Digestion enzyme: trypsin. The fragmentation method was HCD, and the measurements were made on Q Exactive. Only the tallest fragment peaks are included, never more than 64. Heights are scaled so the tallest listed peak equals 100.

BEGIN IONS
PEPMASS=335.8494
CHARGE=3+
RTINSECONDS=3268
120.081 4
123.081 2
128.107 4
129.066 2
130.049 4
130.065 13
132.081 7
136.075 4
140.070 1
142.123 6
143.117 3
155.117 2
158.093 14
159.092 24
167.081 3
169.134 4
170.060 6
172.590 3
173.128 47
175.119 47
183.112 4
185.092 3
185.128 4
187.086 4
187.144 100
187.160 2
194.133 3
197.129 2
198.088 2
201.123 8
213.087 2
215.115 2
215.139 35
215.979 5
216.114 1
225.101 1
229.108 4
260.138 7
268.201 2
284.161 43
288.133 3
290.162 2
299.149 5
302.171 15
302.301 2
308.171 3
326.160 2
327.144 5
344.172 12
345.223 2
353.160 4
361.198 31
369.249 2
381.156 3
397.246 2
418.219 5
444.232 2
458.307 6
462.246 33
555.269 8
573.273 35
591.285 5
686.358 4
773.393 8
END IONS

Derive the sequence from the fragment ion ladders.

The neutral mass of the precursor (m/z 335.8494, 3+) is 1004.526 Da.

y series (read from the C-terminus; start 19.018, water plus a proton):
y1 175.119: +156.101 = R
y2 361.198: +186.079 = W
y3 462.246: +101.048 = T
y4 591.285: +129.039 = E
Step from the final y ion to the whole peptide (MH+): 414.25 = an unread stretch

For the b series, read from the N-terminus and start from a proton (1.007):
b2 215.139: +214.132 = possibly L/I + T
b3 302.171: +87.032 = S

From b 302.171, y 591.285 and the neutral mass: 113.08 = L/I

Result: [gap 214.132]SLETWR, incomplete where a mass is shown. Read L as L or I.

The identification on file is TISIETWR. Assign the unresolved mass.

214.132 = TI (calculated 214.132)
Peptide mass: 1004.529 Da (calculated).

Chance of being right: 99%
Marked peaks: y1 175.119 | y2 361.198 | y3 462.246 | y4 591.285 | b2 215.139 | b3 302.171 | y1-NH3 158.093 | y2-NH3 344.172 | y2-NH3++ 172.590 | y3-H2O 444.232 | y4-H2O 573.273 | y5-H2O 686.358 | y6-H2O 773.393 | b2-H2O 197.129 | b3-H2O 284.161 | b4-H2O 397.246 | a2 187.144 | int(IS-CO) 173.128 | int(IS-H2O) 183.112 | int(IS) 201.123 | int(TW-CO) 260.138 | int(TW) 288.133 | W immonium 159.092